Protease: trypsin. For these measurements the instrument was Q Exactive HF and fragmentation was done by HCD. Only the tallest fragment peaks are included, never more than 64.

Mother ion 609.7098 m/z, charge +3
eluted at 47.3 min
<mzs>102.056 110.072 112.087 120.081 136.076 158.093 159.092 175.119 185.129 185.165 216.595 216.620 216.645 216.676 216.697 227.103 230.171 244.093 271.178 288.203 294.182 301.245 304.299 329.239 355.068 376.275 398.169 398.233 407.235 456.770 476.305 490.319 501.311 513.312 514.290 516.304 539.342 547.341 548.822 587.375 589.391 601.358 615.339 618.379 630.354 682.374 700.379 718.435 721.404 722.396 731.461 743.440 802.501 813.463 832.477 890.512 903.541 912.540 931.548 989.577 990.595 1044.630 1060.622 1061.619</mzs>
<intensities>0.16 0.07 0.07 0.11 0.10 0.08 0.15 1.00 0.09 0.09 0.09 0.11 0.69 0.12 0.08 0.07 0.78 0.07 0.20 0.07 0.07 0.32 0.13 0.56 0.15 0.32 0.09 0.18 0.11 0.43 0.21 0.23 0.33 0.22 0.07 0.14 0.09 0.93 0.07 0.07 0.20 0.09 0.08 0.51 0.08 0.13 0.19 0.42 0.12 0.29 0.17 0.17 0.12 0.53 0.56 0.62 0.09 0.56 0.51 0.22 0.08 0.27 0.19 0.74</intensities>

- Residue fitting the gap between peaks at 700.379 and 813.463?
  The difference is 113.084, which corresponds to leucine or isoleucine (L/I), residue mass 113.084.

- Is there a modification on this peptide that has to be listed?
  Reportable modification: yes; a TMT 6/10/11-plex tag on the N-terminus and a TMT 6/10/11-plex tag on K14.

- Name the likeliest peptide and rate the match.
  [+229.1629]-QASPSIVIALAGNK[+229.1629]
Est. probability: 0.99

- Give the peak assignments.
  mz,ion
230.17,intact tag
376.28,y1
490.32,y2
516.30,b3
547.34,y3
601.36,y4-NH3
618.38,y4
682.37,b5-H2O
700.38,b5
731.46,y5
802.50,y6
813.46,b6
912.54,b7

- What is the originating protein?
  small monomeric GTPase (Rab5b, F7F3T1), residues 121 to 134; number of other genes with the same peptide: 1.

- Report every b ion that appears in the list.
  b3, b5, b6 and b7.